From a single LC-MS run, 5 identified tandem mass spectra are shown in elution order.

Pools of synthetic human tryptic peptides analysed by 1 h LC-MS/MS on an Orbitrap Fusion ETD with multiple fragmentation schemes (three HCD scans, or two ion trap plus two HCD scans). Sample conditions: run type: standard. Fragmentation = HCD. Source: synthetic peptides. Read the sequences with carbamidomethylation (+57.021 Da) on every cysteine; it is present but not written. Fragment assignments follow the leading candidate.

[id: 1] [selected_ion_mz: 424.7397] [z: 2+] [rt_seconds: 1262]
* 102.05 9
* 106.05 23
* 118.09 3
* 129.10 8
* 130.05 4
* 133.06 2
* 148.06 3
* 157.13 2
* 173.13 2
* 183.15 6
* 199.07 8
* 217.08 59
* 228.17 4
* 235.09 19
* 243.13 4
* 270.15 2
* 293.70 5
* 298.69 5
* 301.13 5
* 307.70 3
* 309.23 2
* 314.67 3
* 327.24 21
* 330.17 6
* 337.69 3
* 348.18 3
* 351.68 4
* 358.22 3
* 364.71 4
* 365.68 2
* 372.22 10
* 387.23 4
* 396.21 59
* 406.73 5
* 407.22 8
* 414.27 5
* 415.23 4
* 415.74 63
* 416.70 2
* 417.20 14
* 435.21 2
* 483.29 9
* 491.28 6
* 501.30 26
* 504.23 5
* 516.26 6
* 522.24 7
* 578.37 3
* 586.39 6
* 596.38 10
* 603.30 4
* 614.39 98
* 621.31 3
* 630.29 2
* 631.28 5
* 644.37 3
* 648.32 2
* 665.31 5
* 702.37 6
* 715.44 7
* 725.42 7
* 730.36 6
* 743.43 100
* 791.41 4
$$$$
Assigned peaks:
106.05 → y1
235.09 → y2
348.18 → y3
435.21 → y4
522.24 → y5
621.31 → y6
228.17 → b2
327.24 → b3
414.27 → b4
501.30 → b5
614.39 → b6
307.70 → b6(2+)
743.43 → b7
372.22 → b7(2+)
217.08 → y2-18
330.17 → y3-18
417.20 → y4-18
504.23 → y5-18
603.30 → y6-18
702.37 → y7-18
309.23 → b3-18
483.29 → b5-18
596.38 → b6-18
298.69 → b6-18(2+)
725.42 → b7-18
586.39 → a6
715.44 → a7
415.74 → precursor-18(2+)
243.13 → int(LE)
387.23 → int(VSSL)
102.05 → immonium E
Proposed sequence: KVVSSLES (almost certain)
Precursor error: -0.3 ppm

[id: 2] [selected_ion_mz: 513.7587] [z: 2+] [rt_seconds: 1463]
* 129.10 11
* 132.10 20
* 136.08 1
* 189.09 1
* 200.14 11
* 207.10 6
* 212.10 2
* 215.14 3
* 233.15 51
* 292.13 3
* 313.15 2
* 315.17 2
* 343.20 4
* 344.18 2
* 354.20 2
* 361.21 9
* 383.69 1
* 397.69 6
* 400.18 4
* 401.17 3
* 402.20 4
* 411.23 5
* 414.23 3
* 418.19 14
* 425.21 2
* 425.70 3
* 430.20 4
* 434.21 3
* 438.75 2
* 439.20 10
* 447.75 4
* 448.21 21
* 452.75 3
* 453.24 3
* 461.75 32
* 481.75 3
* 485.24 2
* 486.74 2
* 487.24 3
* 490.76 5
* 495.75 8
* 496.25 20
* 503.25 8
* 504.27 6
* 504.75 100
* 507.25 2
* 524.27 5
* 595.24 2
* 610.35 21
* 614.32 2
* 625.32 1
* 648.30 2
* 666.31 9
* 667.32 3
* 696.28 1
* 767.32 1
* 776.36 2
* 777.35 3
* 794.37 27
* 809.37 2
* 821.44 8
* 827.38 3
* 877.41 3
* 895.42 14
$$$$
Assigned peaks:
132.10 → y1
233.15 → y2
361.21 → y3
524.27 → y4
625.32 → y5
827.38 → y7
200.14 → b2
315.17 → b3
402.20 → b4
503.25 → b5
666.31 → b6
794.37 → b7
397.69 → b7(2+)
895.42 → b8
448.21 → b8(2+)
215.14 → y2-18
343.20 → y3-18
344.18 → y3-17
809.37 → y7-18
485.24 → b5-18
648.30 → b6-18
776.36 → b7-18
777.35 → b7-17
877.41 → b8-18
439.20 → b8-18(2+)
504.75 → precursor-18(2+)
189.09 → int(ST)
292.13 → int(YQ)
136.08 → immonium Y
Proposed sequence: AKDSTYQTL (almost certain)
Precursor error: -0.1 ppm

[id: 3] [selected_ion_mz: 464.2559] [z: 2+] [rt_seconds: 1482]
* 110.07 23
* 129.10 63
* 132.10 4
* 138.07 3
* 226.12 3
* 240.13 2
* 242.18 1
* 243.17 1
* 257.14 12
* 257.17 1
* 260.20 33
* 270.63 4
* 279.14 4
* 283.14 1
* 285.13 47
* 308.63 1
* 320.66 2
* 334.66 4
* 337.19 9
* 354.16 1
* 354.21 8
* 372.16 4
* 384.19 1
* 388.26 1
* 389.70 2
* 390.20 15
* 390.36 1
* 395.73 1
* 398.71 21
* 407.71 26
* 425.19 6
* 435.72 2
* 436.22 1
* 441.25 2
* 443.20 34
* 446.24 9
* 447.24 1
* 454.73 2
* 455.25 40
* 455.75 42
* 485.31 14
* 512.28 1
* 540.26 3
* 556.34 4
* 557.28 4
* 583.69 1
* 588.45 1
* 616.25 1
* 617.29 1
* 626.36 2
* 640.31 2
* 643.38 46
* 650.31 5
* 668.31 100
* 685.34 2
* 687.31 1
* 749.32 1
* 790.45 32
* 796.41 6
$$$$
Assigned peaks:
132.10 → y1
260.20 → y2
388.26 → y3
485.31 → y4
556.34 → y5
643.38 → y6
790.45 → y7
395.73 → y7(2+)
285.13 → b2
372.16 → b3
443.20 → b4
540.26 → b5
270.63 → b5(2+)
668.31 → b6
334.66 → b6(2+)
796.41 → b7
398.71 → b7(2+)
242.18 → y2-18
243.17 → y2-17
354.16 → b3-18
425.19 → b4-18
650.31 → b6-18
389.70 → b7-18(2+)
390.20 → b7-17(2+)
257.14 → a2
455.25 → precursor-18(2+)
455.75 → precursor-17(2+)
226.12 → int(PQ)
354.21 → int(PQK)
384.19 → int(SAPQ)
110.07 → immonium H
Proposed sequence: HFSAPQKL (almost certain)
Precursor error: -0.2 ppm

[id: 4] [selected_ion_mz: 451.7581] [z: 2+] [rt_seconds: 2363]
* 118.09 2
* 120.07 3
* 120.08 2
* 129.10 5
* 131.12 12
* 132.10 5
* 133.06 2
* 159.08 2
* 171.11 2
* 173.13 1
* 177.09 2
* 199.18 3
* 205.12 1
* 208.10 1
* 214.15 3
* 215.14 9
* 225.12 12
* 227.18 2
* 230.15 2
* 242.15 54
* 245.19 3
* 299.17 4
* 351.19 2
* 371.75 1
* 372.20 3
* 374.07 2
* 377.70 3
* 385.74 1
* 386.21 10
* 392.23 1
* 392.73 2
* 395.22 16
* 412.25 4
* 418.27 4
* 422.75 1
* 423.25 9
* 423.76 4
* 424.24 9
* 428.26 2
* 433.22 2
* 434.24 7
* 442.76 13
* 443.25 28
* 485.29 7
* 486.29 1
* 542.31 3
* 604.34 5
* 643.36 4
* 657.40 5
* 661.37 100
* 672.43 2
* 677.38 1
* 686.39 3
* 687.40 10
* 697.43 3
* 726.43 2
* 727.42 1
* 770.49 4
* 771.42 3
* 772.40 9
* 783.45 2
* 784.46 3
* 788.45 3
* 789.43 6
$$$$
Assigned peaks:
120.07 → y1
177.09 → y2
418.27 → y4
604.34 → y5
661.37 → y6
789.43 → y7
395.22 → y7(2+)
242.15 → b2
299.17 → b3
726.43 → b6
783.45 → b7
392.23 → b7(2+)
159.08 → y2-18
643.36 → y6-18
771.42 → y7-18
772.40 → y7-17
386.21 → y7-18(2+)
225.12 → b2-17
214.15 → a2
442.76 → precursor-18(2+)
443.25 → precursor-17(2+)
171.11 → int(LG)
372.20 → int(GWK)
Proposed sequence: LQGWKLGT (almost certain)
Precursor error: -0.6 ppm

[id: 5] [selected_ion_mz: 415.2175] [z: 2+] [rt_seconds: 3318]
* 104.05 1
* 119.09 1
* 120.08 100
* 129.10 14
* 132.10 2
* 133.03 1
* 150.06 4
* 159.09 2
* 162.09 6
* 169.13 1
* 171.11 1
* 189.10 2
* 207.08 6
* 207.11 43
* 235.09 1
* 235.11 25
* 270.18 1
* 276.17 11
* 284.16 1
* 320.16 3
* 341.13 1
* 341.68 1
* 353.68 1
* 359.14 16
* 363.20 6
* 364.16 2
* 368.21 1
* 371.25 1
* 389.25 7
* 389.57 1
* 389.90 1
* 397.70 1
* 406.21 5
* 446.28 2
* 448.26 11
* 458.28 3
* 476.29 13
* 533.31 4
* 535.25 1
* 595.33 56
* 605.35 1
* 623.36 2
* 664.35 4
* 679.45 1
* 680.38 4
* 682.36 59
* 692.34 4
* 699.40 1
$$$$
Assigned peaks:
150.06 → y1
207.08 → y2
320.16 → y3
448.26 → y4
595.33 → y5
682.36 → y6
341.68 → y6(2+)
235.11 → b2
623.36 → b5
680.38 → b6
664.35 → y6-18
364.16 → b3-18
605.35 → b5-18
207.11 → a2
406.21 → precursor-18(2+)
171.11 → int(IG)
276.17 → int(FK)
363.20 → int(SFK)
389.25 → int(FKI)
446.28 → int(FKIG)
476.29 → int(SFKI)
104.05 → immonium M
120.08 → immonium F
Proposed sequence: FSFKIGM (almost certain)
Precursor error: +0.1 ppm